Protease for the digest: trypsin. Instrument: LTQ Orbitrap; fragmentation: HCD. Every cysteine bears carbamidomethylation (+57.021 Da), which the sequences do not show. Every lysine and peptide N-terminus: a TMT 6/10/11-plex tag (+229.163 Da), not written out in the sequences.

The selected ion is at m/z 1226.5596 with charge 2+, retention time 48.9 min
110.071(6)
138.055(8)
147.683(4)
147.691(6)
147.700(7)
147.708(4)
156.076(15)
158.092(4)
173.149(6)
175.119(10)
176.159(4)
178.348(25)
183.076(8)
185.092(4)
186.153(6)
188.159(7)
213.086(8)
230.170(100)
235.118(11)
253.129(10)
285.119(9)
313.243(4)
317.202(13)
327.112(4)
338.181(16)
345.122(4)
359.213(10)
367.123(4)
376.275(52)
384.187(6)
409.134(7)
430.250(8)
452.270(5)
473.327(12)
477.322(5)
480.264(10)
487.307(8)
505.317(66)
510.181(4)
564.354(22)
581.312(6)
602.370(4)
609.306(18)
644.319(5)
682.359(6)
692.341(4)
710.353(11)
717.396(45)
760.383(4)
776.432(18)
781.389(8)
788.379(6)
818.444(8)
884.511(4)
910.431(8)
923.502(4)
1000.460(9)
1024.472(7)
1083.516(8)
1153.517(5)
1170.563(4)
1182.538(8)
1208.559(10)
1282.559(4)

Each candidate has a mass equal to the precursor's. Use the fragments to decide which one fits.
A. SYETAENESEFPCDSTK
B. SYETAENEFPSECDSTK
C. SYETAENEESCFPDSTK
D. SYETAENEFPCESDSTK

C fits best. Counting the matched b and y ions gives 12 for A, 11 for B, 15 for C and 11 for D.

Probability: 99%
What each peak is:
whole tag: 230.170
b1: 317.202
y1: 376.275
a2: 452.270
y2: 477.322
b2: 480.264
y3: 564.354
a3: 581.312
b3: 609.306
a4: 682.359
b4-H2O: 692.341
b4: 710.353
y5: 776.432
b5: 781.389
b6: 910.431
y6: 923.502
b7: 1024.472
b8: 1153.517
y8: 1170.563
b9: 1282.559